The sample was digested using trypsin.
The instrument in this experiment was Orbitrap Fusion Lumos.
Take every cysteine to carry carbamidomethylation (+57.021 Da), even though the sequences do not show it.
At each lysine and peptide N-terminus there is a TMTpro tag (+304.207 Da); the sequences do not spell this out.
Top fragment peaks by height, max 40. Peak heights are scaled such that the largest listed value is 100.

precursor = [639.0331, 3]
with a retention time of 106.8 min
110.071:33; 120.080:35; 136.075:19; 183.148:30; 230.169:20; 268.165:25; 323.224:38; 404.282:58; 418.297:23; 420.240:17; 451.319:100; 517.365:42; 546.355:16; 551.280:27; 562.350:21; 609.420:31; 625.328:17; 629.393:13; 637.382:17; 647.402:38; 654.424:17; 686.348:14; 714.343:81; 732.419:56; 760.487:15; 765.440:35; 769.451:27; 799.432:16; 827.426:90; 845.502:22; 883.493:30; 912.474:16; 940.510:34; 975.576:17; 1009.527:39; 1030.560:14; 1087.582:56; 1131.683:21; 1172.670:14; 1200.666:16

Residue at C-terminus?
Residue: lysine (K).

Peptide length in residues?
Length: 12 residues.

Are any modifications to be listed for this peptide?
No, none.

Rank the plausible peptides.
DMYLIPLGAADK, 0.99

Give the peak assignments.
imm(Y) 136.075
internal PLG 268.165
b1 420.240
y1 451.319
b2 551.280
y3 637.382
a3 686.348
b3 714.343
y5 765.440
a4 799.432
b4 827.426
b5 940.510
y7 975.576